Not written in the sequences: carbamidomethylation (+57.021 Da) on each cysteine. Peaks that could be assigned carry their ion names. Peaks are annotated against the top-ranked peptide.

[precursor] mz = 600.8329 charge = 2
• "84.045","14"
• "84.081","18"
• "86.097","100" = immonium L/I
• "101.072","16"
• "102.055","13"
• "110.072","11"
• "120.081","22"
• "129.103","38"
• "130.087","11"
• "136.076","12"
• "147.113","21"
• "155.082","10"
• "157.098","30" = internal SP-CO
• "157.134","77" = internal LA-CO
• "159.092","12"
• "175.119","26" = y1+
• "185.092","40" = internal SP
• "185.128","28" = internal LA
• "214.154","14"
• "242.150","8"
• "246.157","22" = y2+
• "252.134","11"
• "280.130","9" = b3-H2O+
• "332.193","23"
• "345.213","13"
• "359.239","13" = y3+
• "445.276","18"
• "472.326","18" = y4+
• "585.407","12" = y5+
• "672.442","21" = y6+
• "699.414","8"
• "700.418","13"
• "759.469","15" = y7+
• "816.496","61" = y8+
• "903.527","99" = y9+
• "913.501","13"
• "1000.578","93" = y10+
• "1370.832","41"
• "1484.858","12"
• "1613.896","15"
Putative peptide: [Acetyl]-ASPSGSSLLLAR
Confidence: 99%
Modifications: acetylation on the N-terminus
Chemical formula: C51H89N15O18
Calculated mass: 1199.6510 Da
Matched intensity: 63%
Bonds covered: 10 of 11
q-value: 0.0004
Neutral mass: 1199.651 Da

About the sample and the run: Sample origin: Verticillium dahliae JR2. The sample: strain: JR2; material: mycelium; medium: simulated xylem medium; time: 2 days; extract: GFP pull-down eluate. The protease here was trypsin. MS used: Q Exactive HF. Where isotope peaks gave a fragment's charge, it was converted to its singly charged m/z.